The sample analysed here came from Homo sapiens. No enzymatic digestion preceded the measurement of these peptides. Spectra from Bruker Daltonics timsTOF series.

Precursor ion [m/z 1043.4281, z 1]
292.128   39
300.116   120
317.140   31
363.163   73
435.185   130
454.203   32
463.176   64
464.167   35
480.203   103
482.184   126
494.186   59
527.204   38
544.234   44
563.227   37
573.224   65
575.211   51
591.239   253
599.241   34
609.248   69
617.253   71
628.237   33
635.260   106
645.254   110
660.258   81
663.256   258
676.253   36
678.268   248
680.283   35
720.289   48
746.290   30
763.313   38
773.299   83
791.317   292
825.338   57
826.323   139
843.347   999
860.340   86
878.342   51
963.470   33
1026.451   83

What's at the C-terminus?
Phenylalanine (F).

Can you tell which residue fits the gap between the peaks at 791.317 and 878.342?
The difference is 87.025, which corresponds to serine (S), residue mass 87.032.

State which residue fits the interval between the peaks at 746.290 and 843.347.
The spacing comes out at 97.057. That corresponds to proline (P), residue mass 97.053.

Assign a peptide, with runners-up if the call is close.
1) EAPSDYQSF 99%

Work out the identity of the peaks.
int(YQ) (292.128) | int(PSD) (300.116) | y3-18 (363.163) | int(PSDY) (463.176) | b5-18 (482.184) | int(SDYQ) (494.186) | y4-17 (527.204) | y4 (544.234) | int(PSDYQ) (591.239) | a6 (635.260) | b6 (663.256) | int(PSDYQS) (678.268) | y6 (746.290) | a7 (763.313) | b7-18 (773.299) | b7 (791.317) | y7-18 (825.338) | y7-17 (826.323) | y7 (843.347) | b8-18 (860.340) | b8 (878.342)

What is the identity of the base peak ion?
m/z 843.347, ion y7, the last 7 residues (PSDYQSF), charge 1+.

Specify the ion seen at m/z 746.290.
m/z 746.290 corresponds to y6, i.e. the last 6 residues (SDYQSF), charge 1+.

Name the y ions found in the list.
y4, y6 and y7.

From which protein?
Phospholipid-transporting ATPase IC (ATP8B1, O43520), residues 1064 to 1072.